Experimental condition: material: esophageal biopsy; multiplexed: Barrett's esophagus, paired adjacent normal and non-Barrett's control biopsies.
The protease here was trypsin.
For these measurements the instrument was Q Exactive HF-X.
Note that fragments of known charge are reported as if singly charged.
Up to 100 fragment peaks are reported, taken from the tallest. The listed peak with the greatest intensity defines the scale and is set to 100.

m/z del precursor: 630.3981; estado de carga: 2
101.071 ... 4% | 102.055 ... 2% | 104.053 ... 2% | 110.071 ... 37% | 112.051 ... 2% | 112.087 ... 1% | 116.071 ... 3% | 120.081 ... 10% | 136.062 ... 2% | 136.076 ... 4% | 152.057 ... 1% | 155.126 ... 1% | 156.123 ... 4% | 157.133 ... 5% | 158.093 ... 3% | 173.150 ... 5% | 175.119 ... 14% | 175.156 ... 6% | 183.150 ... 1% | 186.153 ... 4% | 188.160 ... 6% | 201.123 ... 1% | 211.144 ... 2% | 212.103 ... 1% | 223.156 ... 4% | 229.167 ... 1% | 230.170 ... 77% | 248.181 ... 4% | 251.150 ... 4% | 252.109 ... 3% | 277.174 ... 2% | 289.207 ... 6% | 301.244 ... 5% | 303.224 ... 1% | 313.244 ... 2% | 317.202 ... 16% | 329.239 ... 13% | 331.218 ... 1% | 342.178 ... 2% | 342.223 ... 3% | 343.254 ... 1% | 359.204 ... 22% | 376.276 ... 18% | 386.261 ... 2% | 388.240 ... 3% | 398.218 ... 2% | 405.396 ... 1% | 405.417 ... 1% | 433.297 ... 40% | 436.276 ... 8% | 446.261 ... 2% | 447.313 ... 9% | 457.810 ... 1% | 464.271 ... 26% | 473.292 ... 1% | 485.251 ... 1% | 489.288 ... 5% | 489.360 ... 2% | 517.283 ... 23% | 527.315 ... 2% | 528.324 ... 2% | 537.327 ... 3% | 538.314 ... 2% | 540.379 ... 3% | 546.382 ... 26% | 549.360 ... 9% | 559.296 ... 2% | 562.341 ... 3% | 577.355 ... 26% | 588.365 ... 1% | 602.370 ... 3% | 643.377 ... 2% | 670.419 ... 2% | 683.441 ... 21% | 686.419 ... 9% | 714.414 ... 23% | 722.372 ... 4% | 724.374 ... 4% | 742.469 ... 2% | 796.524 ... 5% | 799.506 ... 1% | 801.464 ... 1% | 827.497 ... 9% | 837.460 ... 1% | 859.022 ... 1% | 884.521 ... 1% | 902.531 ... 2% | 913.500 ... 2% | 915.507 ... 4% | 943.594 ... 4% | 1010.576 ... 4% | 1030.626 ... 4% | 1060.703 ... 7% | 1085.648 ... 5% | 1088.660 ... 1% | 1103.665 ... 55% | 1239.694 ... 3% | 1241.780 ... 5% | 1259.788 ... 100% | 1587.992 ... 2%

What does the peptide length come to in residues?
7 residues in total.

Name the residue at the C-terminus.
Lysine, written K.

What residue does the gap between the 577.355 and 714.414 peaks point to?
The spacing comes out at 137.059. That corresponds to histidine (H), residue mass 137.059.

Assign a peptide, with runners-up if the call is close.
(tmt)-SFLHIGK(tmt) (0.99)

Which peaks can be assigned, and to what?
1259.788 precursor
230.170 whole tag
433.297 y2
110.071 immonium H
546.382 y3
577.355 b3
464.271 b2
714.414 b4
683.441 y4
376.276 y1
317.202 b1
120.081 immonium F
549.360 a3
686.419 a4
827.497 b5
436.276 a2
289.207 a1
796.524 y5
943.594 y6
342.223 y4++
446.261 b2-H2O
398.218 int FLH
884.521 b6
799.506 a5